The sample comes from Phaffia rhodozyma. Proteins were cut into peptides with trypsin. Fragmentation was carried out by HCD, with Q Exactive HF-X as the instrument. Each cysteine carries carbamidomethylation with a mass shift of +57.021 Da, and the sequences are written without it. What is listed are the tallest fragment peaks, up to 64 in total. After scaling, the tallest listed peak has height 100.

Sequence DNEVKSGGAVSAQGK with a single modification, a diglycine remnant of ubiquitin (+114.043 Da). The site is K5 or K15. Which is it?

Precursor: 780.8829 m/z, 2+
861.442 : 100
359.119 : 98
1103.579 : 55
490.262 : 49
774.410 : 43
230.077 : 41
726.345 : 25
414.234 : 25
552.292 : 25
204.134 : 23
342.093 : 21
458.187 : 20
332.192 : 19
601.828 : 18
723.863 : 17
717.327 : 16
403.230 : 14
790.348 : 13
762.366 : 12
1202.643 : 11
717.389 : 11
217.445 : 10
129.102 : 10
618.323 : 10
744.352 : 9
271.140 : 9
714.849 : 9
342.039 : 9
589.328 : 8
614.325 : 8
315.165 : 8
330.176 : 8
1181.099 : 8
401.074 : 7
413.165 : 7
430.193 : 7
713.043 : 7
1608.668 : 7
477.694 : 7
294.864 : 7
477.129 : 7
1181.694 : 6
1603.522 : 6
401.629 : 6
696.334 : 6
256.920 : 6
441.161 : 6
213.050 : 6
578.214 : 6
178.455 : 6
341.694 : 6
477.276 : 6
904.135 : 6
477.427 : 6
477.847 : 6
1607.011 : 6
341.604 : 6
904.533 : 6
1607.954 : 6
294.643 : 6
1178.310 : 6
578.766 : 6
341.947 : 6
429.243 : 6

y2 at 204.134, y5 at 490.262 and y10 at 861.442: consistent with K5, not with K15. So it is K5: DNEVK[GG]SGGAVSAQGK.

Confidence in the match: 99%
Ion assignments:
* 204.134 = y2
* 332.192 = y3
* 403.230 = y4
* 490.262 = y5
* 589.328 = y6
* 717.389 = y8
* 774.410 = y9
* 861.442 = y10
* 1103.579 = y11
* 552.292 = y11²⁺
* 1202.643 = y12
* 601.828 = y12²⁺
* 230.077 = b2
* 359.119 = b3
* 458.187 = b4
* 129.102 = y1-H2O
* 315.165 = y3-NH3
* 213.050 = b2-NH3
* 342.093 = b3-NH3
* 441.161 = b4-NH3
* 430.193 = a4
* 330.176 = int(K[GG]S)
* 429.243 = int(VK[GG]S)